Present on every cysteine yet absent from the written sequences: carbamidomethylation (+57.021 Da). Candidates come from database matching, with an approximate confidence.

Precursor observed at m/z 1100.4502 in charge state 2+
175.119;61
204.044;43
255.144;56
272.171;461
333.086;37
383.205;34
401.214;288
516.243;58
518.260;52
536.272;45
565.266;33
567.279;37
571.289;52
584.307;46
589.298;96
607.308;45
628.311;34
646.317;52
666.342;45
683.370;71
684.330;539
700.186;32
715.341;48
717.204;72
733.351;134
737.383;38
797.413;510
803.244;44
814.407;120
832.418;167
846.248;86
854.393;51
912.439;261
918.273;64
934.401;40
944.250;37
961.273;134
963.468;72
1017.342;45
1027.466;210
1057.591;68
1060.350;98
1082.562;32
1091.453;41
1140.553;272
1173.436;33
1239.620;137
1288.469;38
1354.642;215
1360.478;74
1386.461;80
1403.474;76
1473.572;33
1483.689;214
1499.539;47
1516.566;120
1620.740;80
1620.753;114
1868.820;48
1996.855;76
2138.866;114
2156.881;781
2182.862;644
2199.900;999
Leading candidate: [Carbamyl]-CECSHEDVLDDLPADEPR
Estimated confidence: 90%
Modifications: carbamylation on the N-terminus; Formula: C87H134N26O37S2; Share of listed intensity explained: 63%; Backbone bonds with an ion: 16 of 17; Protein: ADF-H domain-containing protein (NEMVEDRAFT_v1g236923, A7S4X7); Position in protein: 47-64; Taxon: Nematostella vectensis; Neutral mass: 2198.886 Da; Residues the ladder does not order: P13-A14
Explained peaks: 175.119 = y1 | 204.044 = b1 | 255.144 = y2-NH3 | 272.171 = y2 | 333.086 = b2 | 383.205 = y3-H2O | 401.214 = y3 | 516.243 = y4 | 684.330 = y6 | 717.204 = b5 | 733.351 = y13-H2O^2 | 797.413 = y7 | 846.248 = b6 | 854.393 = y15^2 | 912.439 = y8 | 934.401 = y16^2 | 961.273 = b7 | 1027.466 = y9 | 1060.350 = b8 | 1091.453 = precursor-H2O^2 | 1140.553 = y10 | 1173.436 = b9 | 1239.620 = y11 | 1288.469 = b10 | 1354.642 = y12 | 1403.474 = b11 | 1483.689 = y13 | 1516.566 = b12 | 1620.753 = y14 | 1996.855 = y17 | 2199.900 = precursor

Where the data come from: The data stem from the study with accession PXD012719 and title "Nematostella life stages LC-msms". The sample analysed here came from Nematostella vectensis. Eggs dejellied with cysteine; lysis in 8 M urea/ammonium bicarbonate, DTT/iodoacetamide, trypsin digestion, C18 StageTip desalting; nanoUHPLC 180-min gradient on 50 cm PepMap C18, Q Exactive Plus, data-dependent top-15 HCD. The digestion used trypsin. These are deconvoluted peaks, so an ion of higher charge, the precursor included, can appear at its 1+ m/z.